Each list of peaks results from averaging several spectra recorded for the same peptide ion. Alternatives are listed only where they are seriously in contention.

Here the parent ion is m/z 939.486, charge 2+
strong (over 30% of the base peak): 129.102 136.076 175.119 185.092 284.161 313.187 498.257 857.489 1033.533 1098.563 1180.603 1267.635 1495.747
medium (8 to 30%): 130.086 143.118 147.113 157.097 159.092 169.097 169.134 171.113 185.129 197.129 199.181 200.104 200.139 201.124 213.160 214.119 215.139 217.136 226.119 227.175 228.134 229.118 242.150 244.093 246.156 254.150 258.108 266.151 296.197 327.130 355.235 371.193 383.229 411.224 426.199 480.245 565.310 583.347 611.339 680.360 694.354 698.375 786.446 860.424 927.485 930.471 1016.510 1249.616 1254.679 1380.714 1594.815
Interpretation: SPVVDISFPEIEKFDR (99%)
Monoisotopic mass: 1876.9571 Da; Backbone bonds with an ion: 10 of 15; Source protein: tRNA-2-methylthio-N(6)-dimethylallyladenosine synthase (miaB, P0AEI1); Position in protein: 123-138; Order not shown by the fragments: S1-P2, P9-I11, K13-D15
Peak identities: 157.097: a2, 169.134: int(PV-CO), 175.119: y1, 185.092: b2, 197.129: int(PV), 201.124: int(IS), 229.118: int(DI), 266.151: b3-H2O, 284.161: b3, 296.197: int(PVV), 355.235: a4, 383.229: b4, 411.224: int(PVVD), 480.245: b5-H2O, 498.257: b5, 565.310: y4, 583.347: a6, 611.339: b6, 680.360: b7-H2O, 694.354: y5, 698.375: b7, 1016.510: y8-NH3, 1033.533: y8, 1180.603: y9, 1249.616: y10-H2O, 1267.635: y10, 1380.714: y11, 1495.747: y12, 1594.815: y13

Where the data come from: The sample originates from Escherichia coli. Fragmentation by HCD.